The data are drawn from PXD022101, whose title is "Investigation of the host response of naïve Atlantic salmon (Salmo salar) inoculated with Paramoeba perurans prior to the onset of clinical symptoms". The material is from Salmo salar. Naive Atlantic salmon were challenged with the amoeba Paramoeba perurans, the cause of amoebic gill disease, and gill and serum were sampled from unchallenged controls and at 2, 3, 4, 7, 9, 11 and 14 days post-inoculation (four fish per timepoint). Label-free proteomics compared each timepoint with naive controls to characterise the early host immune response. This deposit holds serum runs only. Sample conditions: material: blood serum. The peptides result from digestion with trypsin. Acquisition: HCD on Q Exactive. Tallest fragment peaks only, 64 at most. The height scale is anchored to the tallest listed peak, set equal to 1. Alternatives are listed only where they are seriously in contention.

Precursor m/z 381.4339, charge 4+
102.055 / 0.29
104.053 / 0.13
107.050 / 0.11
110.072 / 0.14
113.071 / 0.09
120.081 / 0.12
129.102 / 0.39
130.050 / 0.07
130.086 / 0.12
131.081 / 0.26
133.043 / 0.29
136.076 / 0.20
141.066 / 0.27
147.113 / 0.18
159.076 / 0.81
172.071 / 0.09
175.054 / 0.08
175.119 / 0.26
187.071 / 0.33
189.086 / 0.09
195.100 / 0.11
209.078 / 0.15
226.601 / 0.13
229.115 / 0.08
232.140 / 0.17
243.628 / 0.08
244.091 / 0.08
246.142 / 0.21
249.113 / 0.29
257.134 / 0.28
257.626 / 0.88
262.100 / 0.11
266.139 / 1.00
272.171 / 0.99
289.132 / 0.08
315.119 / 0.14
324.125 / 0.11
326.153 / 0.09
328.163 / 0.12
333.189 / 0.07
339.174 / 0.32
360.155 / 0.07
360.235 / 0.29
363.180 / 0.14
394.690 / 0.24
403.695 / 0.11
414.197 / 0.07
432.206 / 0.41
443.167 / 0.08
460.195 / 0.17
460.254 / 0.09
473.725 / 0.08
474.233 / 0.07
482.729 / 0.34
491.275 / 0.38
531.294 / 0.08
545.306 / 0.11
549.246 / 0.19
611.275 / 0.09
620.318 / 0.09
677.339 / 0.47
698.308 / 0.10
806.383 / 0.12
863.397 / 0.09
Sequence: C(cam)KNGVTGEGEMGRK
Probability: 99%
Mods: carbamidomethylation on C1
Elemental formula: C59H103N21O22S2
Calculated monoisotopic mass: 1521.7028 Da
Observed mass: 1521.706 Da
Annotated peaks: 102.055 immonium E | 104.053 immonium M | 129.102 y1-H2O | 130.086 y1-NH3 | 133.043 a1 | 147.113 y1 | 244.091 internal GEG | 246.142 y4^2 | 289.132 b2 | 339.174 y6^2 | 360.235 y3 | 394.690 y7-H2O^2 | 403.695 y7^2 | 432.206 y8^2 | 443.167 b4-NH3 | 460.195 b4 | 473.725 y9-H2O^2 | 482.729 y9^2 | 491.275 y4 | 620.318 y5 | 677.339 y6 | 806.383 y7 | 863.397 y8